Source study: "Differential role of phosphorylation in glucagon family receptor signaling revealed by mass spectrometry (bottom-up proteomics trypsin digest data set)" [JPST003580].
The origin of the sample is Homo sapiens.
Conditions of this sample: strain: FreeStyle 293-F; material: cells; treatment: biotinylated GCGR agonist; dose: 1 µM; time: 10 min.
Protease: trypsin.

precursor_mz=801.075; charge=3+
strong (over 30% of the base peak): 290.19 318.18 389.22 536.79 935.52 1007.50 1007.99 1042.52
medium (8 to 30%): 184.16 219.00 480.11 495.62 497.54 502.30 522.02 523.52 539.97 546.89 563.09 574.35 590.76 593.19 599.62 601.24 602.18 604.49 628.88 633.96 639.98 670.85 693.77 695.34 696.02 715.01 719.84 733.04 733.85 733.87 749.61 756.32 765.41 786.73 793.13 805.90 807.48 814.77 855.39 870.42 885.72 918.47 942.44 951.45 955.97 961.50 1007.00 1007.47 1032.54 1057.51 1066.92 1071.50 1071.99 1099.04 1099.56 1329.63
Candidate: [+57.0215]-FIALC[+57.0215]HENSSLHGITFEQIK, likely, 80%
Annotation: 765.41 y6 | 935.52 y8 +GI | 536.79 y9²⁺ +H | 870.42 y15²⁺ | 1007.00 y17²⁺ +LC[+57.0215] | 1042.52 y18²⁺ +A | 695.34 y18³⁺ | 1099.04 y19²⁺ +I | 733.04 y19³⁺ | 318.18 b2 +[+57.0215]-FI | 389.22 b3 +A | 502.30 b4 +L | 1329.63 b11 | 733.85 b12²⁺ +H | 1007.47 b17²⁺ | 1071.50 b18²⁺ +Q | 290.19 a2 | 1007.50 y17²⁺ isotope